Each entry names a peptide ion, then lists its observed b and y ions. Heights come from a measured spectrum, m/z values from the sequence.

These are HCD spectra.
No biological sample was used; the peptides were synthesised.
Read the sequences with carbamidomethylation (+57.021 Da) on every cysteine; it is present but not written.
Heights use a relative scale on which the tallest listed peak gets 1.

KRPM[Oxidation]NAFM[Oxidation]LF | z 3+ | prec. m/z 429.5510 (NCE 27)
(166.0863 0.69) (y(1)+)
(279.1703 0.12) (y(2)+)
(285.2033 0.03) (b(2)+)
(357.6894 0.21) (b(6)++)
(431.2236 1.00) (b(7)++)
(504.7413 0.84) (b(8)++)
(529.2915 0.25) (b(4)+)
(561.2833 0.20) (b(9)++)
(643.3344 0.03) (b(5)+)
(714.3716 0.05) (b(6)+)
(861.4399 0.10) (b(7)+)
(1008.4753 0.07) (b(8)+)

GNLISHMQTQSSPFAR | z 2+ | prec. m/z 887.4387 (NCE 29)
(172.0717 0.30) (b(2)+)
(175.1190 0.13) (y(1)+)
(285.1557 0.71) (b(3)+)
(490.2773 0.09) (y(4)+)
(645.3064 0.52) (y(11)++)
(664.3413 0.12) (y(6)+)
(688.8224 0.60) (y(12)++)
(745.3644 0.27) (y(13)++)
(753.3712 0.31) (b(7)+)
(893.4476 0.28) (y(8)+)
(1021.5061 0.68) (y(9)+)
(1152.5466 0.82) (y(10)+)
(1289.6056 0.42) (y(11)+)
(1376.6376 1.00) (y(12)+)
(1489.7217 0.12) (y(13)+)

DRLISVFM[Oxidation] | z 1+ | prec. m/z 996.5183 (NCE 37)
(166.0532 0.27) (y(1)+)
(272.1353 1.00) (b(2)+)
(313.1216 0.39) (y(2)+)
(385.2194 0.39) (b(3)+)
(498.3035 0.34) (b(4)+)
(585.3355 0.49) (b(5)+)
(684.4039 0.58) (b(6)+)
(831.4723 0.70) (b(7)+)
(881.4913 0.06) (y(7)+)

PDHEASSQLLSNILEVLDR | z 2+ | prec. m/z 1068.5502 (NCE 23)
(175.1190 0.59) (y(1)+)
(290.1459 0.35) (y(2)+)
(350.1459 0.24) (b(3)+)
(403.2299 0.80) (y(3)+)
(479.1885 0.51) (b(4)+)
(502.2984 0.55) (y(4)+)
(550.2256 0.52) (b(5)+)
(631.3409 0.42) (y(5)+)
(637.2576 0.35) (b(6)+)
(724.2897 0.25) (b(7)+)
(744.4250 0.36) (y(6)+)
(852.3483 0.42) (b(8)+)
(857.5091 0.15) (y(7)+)
(962.5104 0.80) (y(17)++)
(965.4323 0.63) (b(9)+)
(971.5520 0.32) (y(8)+)
(1020.0238 0.12) (y(18)++)
(1058.5841 1.00) (y(9)+)
(1078.5164 0.73) (b(10)+)
(1165.5483 0.16) (b(11)+)
(1171.6681 0.60) (y(10)+)
(1279.5913 0.08) (b(12)+)
(1284.7522 0.35) (y(11)+)
(1392.6754 0.15) (b(13)+)
(1412.8108 0.15) (y(12)+)
(1499.8428 0.19) (y(13)+)
(1505.7594 0.11) (b(14)+)
(1586.8748 0.22) (y(14)+)
(1634.8020 0.09) (b(15)+)
(1657.9119 0.18) (y(15)+)
(1733.8705 0.11) (b(16)+)
(1846.9545 0.03) (b(17)+)

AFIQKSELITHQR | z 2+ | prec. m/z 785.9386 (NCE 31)
(175.1190 0.12) (y(1)+)
(219.1128 0.55) (b(2)+)
(303.1775 0.14) (y(2)+)
(332.1969 0.24) (b(3)+)
(440.2365 0.16) (y(3)+)
(460.2554 0.08) (b(4)+)
(492.2671 0.03) (y(8)++)
(541.2841 0.39) (y(4)+)
(556.3146 0.17) (y(9)++)
(588.3504 0.04) (b(5)+)
(620.3439 0.15) (y(10)++)
(654.3682 0.20) (y(5)+)
(675.3824 0.08) (b(6)+)
(676.8859 0.27) (y(11)++)
(750.4201 0.07) (y(12)++)
(767.4523 0.22) (y(6)+)
(804.4250 0.04) (b(7)+)
(896.4948 0.22) (y(7)+)
(917.5091 0.04) (b(8)+)
(983.5269 1.00) (y(8)+)
(1030.5931 0.04) (b(9)+)
(1111.6218 0.51) (y(9)+)
(1131.6409 0.02) (b(10)+)
(1239.6804 0.29) (y(10)+)
(1268.6997 0.03) (b(11)+)
(1352.7645 0.06) (y(11)+)
(1396.7583 0.03) (b(12)+)

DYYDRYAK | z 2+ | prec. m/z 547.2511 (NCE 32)
(147.1128 0.21) (y(1)+)
(218.1499 0.08) (y(2)+)
(269.1608 0.01) (y(4)++)
(279.0975 0.20) (b(2)+)
(326.6743 0.01) (y(5)++)
(357.1481 0.01) (b(5)++)
(381.2133 0.03) (y(3)+)
(408.2060 0.23) (y(6)++)
(438.6798 0.01) (b(6)++)
(442.1609 0.02) (b(3)+)
(474.1983 0.01) (b(7)++)
(489.7376 0.37) (y(7)++)
(537.3143 0.22) (y(4)+)
(557.1878 0.01) (b(4)+)
(652.3413 0.37) (y(5)+)
(713.2889 0.13) (b(5)+)
(815.4046 1.00) (y(6)+)
(876.3522 0.10) (b(6)+)
(947.3893 0.19) (b(7)+)
(978.4680 0.02) (y(7)+)

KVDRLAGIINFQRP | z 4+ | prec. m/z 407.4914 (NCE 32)
(116.0706 0.19) (y(1)+)
(228.1707 0.01) (b(2)+)
(250.1530 0.02) (b(4)++)
(272.1717 0.47) (y(2)+)
(274.1530 0.09) (y(4)++)
(306.6950 0.01) (b(5)++)
(342.2136 0.04) (b(6)++)
(343.1976 0.01) (b(3)+)
(370.7243 0.45) (b(7)++)
(400.2303 0.66) (y(3)+)
(427.2664 1.00) (b(8)++)
(483.8084 0.12) (b(9)++)
(499.2987 0.04) (b(4)+)
(540.8298 0.09) (b(10)++)
(547.2987 0.48) (y(4)+)
(614.3641 0.02) (b(11)++)
(661.3416 0.25) (y(5)+)
(683.4199 0.05) (b(6)+)
(740.4413 0.43) (b(7)+)
(853.5254 0.31) (b(8)+)
(966.6095 0.02) (b(9)+)

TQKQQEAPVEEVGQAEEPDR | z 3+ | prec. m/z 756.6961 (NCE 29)
(175.1190 0.13) (y(1)+)
(230.1135 0.16) (b(2)+)
(387.1987 0.26) (y(3)+)
(407.7063 0.04) (b(7)++)
(456.2327 0.09) (b(8)++)
(505.7669 0.07) (b(9)++)
(516.2413 0.18) (y(4)+)
(570.2882 0.16) (b(10)++)
(634.8095 0.23) (b(11)++)
(645.2839 0.28) (y(5)+)
(716.3210 0.48) (y(6)+)
(727.8416 0.11) (y(13)++)
(743.3682 0.11) (b(6)+)
(812.4023 0.05) (b(15)++)
(814.4053 0.36) (b(7)+)
(844.3795 0.21) (y(7)+)
(901.4010 1.00) (y(8)+)
(1000.4694 0.21) (y(9)+)
(1010.5266 0.07) (b(9)+)
(1019.9874 0.10) (y(18)++)
(1129.5120 0.10) (y(10)+)
(1139.5691 0.07) (b(10)+)
(1258.5546 0.08) (y(11)+)
(1268.6117 0.09) (b(11)+)
(1454.6758 0.07) (y(13)+)

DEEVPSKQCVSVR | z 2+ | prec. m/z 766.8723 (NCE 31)
(175.1190 0.06) (y(1)+)
(245.0768 0.40) (b(2)+)
(274.1874 0.01) (y(2)+)
(361.2194 0.04) (y(3)+)
(374.1194 0.74) (b(3)+)
(438.7396 0.04) (y(7)++)
(460.2878 0.02) (y(4)+)
(473.1878 0.07) (b(4)+)
(482.2556 0.04) (y(8)++)
(530.7820 0.57) (y(9)++)
(570.2406 0.01) (b(5)+)
(580.3162 0.14) (y(10)++)
(620.3185 0.07) (y(5)+)
(644.8375 0.03) (y(11)++)
(709.3588 0.05) (y(12)++)
(748.3770 0.11) (y(6)+)
(876.4720 0.04) (y(7)+)
(913.4261 0.01) (b(8)+)
(963.5040 0.08) (y(8)+)
(1060.5568 1.00) (y(9)+)
(1159.6252 0.04) (y(10)+)
(1172.5253 0.01) (b(10)+)
(1288.6678 0.02) (y(11)+)